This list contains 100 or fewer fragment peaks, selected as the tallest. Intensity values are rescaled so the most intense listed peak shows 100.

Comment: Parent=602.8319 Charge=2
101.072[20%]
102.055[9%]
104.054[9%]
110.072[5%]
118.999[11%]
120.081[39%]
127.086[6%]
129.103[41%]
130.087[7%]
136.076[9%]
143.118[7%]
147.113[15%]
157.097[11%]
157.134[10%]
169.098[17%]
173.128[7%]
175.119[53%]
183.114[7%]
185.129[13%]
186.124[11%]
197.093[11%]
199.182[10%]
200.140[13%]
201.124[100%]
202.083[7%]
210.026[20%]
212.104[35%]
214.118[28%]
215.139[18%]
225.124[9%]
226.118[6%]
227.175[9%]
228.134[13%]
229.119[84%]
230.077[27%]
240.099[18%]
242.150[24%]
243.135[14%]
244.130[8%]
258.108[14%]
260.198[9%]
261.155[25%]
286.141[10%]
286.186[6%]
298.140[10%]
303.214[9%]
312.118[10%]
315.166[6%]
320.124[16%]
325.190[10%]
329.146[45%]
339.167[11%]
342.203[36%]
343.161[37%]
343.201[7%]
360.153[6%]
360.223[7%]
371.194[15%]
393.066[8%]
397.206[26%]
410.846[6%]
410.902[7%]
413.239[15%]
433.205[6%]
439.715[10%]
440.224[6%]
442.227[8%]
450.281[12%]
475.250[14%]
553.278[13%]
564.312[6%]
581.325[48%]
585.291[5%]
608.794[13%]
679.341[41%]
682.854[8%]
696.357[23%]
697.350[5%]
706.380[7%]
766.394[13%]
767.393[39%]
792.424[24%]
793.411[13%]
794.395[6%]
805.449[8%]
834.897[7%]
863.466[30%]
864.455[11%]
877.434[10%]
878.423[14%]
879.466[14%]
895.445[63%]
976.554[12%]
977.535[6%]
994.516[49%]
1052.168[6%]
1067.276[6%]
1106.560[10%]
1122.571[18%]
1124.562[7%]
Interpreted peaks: a2 (201.124), b2 (229.119), internal DVN (329.146), y6 (679.341), y1-H2O (129.103), F immonium (120.081), b3 (342.203), y8 (863.466), y2 (261.155), y7 (792.424), internal ALG (242.150), internal GFD (320.124), y1 (147.113), b4 (413.239), y4 (475.250), y9 (976.554), y2-NH3 (244.130), y1-NH3 (130.087), y3-NH3 (343.201), y3 (360.223), internal LGFD (433.205)
Peptide call: DIIALGFDVNK (prob. 99%)
Elemental formula: C55H89N13O17
Calculated monoisotopic mass: 1203.6499 Da
Matched intensity: 35%
Backbone bonds with an ion: 8 of 10
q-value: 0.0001
From protein: Tryptophan--tRNA ligase, cytoplasmic (DPMN_097311, A0A9D4R5M3)
Residues: 160-170
Precursor neutral mass: 1203.649 Da

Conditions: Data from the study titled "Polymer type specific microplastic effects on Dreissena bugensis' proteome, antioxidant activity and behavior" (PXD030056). This sample is of Dreissena rostriformis bugensis origin. Sample conditions: material: digestive gland. Protein digestion was performed with trypsin. MS used: Q Exactive HF-X.